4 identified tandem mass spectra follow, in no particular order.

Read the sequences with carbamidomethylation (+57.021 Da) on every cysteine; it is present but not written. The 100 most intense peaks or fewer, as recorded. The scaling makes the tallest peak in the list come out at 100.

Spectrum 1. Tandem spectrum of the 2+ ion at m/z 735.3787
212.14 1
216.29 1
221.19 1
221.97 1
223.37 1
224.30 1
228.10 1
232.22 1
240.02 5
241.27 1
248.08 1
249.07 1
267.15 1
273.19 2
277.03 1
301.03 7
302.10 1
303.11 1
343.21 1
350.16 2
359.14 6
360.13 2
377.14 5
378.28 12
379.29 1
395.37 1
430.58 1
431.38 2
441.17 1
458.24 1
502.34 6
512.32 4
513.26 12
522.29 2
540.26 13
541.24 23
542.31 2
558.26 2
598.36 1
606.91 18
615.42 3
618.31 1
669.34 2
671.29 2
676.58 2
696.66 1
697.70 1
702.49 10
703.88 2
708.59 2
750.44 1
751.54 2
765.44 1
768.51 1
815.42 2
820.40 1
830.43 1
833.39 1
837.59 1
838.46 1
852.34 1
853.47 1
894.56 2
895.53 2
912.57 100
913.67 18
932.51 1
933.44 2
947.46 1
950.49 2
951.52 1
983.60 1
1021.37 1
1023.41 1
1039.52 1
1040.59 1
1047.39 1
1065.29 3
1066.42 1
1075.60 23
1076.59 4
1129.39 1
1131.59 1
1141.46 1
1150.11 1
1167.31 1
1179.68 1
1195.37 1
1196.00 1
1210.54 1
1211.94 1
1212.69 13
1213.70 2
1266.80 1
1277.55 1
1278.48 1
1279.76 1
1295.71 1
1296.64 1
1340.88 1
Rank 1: QEHYPLSLAQQR
Confidence in the match: 99%
Formula: C64H100N20O20
Bond coverage: 7 of 11
Annotation: 240.02 (b2-H2O), 377.14 (b3-H2O), 378.28 (b3-NH3), 379.29 (b3-NH3 isotope), 502.34 (y4), 540.26 (b4-H2O), 541.24 (b4-NH3), 542.31 (b4-NH3 isotope), 558.26 (b4), 606.91 (y10++), 615.42 (y5), 702.49 (y6), 815.42 (y7), 895.53 (y8-NH3), 912.57 (y8), 913.67 (y8 isotope), 1075.60 (y9), 1076.59 (y9 isotope), 1212.69 (y10), 1213.70 (y10 isotope)

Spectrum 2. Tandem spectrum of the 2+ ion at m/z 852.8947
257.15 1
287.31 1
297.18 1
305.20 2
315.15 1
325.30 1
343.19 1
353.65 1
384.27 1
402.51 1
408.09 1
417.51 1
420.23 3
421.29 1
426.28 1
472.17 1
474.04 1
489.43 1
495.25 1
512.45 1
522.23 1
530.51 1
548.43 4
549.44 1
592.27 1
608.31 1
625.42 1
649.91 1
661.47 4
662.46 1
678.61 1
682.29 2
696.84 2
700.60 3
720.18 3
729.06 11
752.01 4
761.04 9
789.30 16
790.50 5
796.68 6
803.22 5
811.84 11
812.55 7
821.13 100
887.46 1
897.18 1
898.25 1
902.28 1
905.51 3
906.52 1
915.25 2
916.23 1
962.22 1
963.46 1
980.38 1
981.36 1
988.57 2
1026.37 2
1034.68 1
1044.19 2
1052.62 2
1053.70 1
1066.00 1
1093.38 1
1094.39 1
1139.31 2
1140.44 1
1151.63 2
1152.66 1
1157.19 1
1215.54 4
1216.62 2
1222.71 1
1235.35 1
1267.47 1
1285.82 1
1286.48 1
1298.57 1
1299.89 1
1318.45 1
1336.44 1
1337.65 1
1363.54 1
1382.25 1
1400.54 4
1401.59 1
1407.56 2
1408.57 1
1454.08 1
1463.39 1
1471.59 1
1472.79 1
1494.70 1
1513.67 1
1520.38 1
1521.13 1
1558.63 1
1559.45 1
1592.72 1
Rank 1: IAGTM(+15.99)YM(+15.99)DEIKDASK
Confidence in the match: 99%
Formula: C71H117N17O27S2
Bond coverage: 9 of 14
Annotation: 305.20 (y3), 420.23 (y4), 421.29 (y4 isotope), 548.43 (y5), 549.44 (y5 isotope), 661.47 (y6), 662.46 (y6 isotope), 752.01 (y13-H2O++), 761.04 (y13++), 796.68 (y14++), 905.51 (y8), 906.52 (y8 isotope), 1052.62 (y9), 1053.70 (y9 isotope), 1215.54 (y10), 1216.62 (y10 isotope), 1400.54 (b12), 1401.59 (b12 isotope)

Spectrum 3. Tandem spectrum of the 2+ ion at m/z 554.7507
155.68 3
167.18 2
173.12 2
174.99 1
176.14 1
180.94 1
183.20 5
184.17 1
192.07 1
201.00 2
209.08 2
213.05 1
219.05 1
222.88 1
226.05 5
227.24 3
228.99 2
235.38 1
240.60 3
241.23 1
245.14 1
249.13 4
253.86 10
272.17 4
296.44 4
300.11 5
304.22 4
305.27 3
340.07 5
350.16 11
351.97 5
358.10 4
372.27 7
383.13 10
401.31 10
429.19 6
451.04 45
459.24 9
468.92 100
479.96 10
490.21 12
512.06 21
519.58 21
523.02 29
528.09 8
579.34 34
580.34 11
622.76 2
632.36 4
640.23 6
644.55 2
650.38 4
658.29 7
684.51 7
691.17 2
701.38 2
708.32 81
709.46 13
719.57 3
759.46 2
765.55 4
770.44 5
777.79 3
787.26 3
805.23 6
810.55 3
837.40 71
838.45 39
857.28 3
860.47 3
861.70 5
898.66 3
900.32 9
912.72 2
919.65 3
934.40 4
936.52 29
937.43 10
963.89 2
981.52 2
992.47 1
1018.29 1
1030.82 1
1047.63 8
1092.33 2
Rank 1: ATVEEQM(+15.99)ER
Confidence in the match: 99%
Formula: C43H73N13O19S
Bond coverage: 8 of 8
Annotation: 272.17 (b3), 304.22 (y2), 383.13 (b4-H2O), 401.31 (b4), 451.04 (y3), 468.92 (y7++), 519.58 (y8++), 579.34 (y4), 580.34 (y4 isotope), 640.23 (b6-H2O), 658.29 (b6), 708.32 (y5), 709.46 (y5 isotope), 787.26 (b7-H2O), 837.40 (y6), 838.45 (y6 isotope), 934.40 (b8), 936.52 (y7), 937.43 (y7 isotope)

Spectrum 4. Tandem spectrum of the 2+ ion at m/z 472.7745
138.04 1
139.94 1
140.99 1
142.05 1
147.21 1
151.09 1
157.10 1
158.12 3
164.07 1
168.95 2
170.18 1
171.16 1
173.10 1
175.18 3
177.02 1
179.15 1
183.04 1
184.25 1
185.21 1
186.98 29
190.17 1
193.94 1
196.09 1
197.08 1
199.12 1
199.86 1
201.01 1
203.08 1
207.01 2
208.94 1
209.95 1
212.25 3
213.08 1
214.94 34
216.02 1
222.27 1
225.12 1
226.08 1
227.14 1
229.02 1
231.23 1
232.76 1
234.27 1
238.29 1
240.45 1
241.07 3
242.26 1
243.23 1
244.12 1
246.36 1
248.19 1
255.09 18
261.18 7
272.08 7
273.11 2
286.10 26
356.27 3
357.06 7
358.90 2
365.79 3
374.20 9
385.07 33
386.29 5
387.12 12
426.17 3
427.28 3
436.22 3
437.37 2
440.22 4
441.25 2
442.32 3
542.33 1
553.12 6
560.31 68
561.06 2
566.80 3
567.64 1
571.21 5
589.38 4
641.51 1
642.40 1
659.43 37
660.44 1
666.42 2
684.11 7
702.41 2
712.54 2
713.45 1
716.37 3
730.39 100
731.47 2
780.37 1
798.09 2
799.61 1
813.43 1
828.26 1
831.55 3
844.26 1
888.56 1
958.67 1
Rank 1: DVAVSVLNK
Confidence in the match: 99%
Formula: C41H73N11O14
Bond coverage: 5 of 8
Annotation: 186.98 (a2), 214.94 (b2), 261.18 (y2), 286.10 (b3), 356.27 (y3-H2O), 365.79 (y7++), 374.20 (y3), 385.07 (b4), 553.12 (b6-H2O), 560.31 (y5), 571.21 (b6), 659.43 (y6), 660.44 (y6 isotope), 666.42 (b7-H2O), 730.39 (y7), 731.47 (y7 isotope)

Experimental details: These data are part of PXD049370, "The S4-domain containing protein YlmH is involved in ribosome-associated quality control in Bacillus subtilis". The origin of the sample is Bacillus subtilis subsp. subtilis str. 168. FLAG-tagged protein pulled down with anti-FLAG M2 beads from LB-grown cells, SDS-PAGE, in-gel trypsin digestion, C18 cleanup; Easy-nLC 1200, 50 cm C18 column, 60 min gradient, Q Exactive Plus, HCD, label-free. Proteolytic enzyme: trypsin. Acquired on Q Exactive Plus. Fragment tolerance: 0.5 m/z.